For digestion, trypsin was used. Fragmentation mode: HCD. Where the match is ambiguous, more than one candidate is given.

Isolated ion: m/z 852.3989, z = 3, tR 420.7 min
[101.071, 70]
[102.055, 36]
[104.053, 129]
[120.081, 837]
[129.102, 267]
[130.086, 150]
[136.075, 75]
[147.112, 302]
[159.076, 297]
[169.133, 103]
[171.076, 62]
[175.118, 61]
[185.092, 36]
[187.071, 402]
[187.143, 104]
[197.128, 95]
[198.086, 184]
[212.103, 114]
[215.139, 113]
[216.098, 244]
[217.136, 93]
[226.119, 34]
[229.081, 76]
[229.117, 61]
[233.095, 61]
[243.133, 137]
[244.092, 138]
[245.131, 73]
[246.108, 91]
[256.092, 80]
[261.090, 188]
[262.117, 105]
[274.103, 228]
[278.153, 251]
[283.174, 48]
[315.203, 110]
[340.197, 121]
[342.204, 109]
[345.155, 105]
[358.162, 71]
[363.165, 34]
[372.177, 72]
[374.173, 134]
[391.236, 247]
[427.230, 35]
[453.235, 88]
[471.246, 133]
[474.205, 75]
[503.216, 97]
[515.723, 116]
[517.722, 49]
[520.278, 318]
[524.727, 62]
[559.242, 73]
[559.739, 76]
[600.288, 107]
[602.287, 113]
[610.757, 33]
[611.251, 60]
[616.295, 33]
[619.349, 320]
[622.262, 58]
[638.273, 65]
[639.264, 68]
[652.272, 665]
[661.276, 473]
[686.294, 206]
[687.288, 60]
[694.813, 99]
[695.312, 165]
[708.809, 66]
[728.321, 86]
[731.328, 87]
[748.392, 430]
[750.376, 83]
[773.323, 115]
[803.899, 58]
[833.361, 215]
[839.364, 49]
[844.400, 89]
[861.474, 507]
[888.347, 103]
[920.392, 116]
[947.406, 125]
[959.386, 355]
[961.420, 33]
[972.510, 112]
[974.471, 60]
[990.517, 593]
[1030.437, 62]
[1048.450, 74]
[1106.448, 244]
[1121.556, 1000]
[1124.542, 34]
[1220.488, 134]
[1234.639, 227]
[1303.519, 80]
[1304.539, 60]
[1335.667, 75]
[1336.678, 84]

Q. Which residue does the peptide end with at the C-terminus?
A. K, that is, lysine.

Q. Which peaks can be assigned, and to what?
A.
147.112  y1
278.153  y2
391.236  y3
520.278  y4
619.349  y5
748.392  y6
861.474  y7
990.517  y8
1121.556  y9
1234.639  y10
187.071  b2
274.103  b3
728.321  b7
888.347  b8
959.386  b9
1106.448  b10
1220.488  b11
610.757  b11^2+
661.276  b12^2+
129.102  y1-H2O
130.086  y1-NH3
972.510  y8-H2O
256.092  b3-H2O
652.272  b12-H2O^2+
708.809  b13-H2O^2+
159.076  a2
246.108  a3
185.092  int(SP)
187.143  int(TL-CO)
197.128  int(TL-H2O)
198.086  int(NT-H2O)
212.103  int(PN)
215.139  int(TL)
216.098  int(NT)
217.136  int(LM-CO)
229.117  int(EV)
233.095  int(ME-CO)
243.133  int(EL)
245.131  int(LM)
261.090  int(ME)
262.117  int(FN)
340.197  int(PNK)
342.204  int(LEV)
345.155  int(FNT-H2O)
358.162  int(EVE)
363.165  int(FNT)
372.177  int(ELE)
374.173  int(LME)
427.230  int(SPNK)
471.246  int(ELEV)
503.216  int(MELE)
686.294  int(PNKDC(cam)A)
102.055  immonium E
104.053  immonium M
120.081  immonium F

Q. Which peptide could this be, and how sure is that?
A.
1) N(deam)ASPNKDC(cam)AFNTLMELEVELMK | confident

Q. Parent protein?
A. Protein FAM209A (FAM209A, Q5JX71), residues 104 to 125.

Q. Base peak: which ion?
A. The ion y9 accounts for m/z 1121.556: the last 9 residues (MELEVELMK), charge 1+.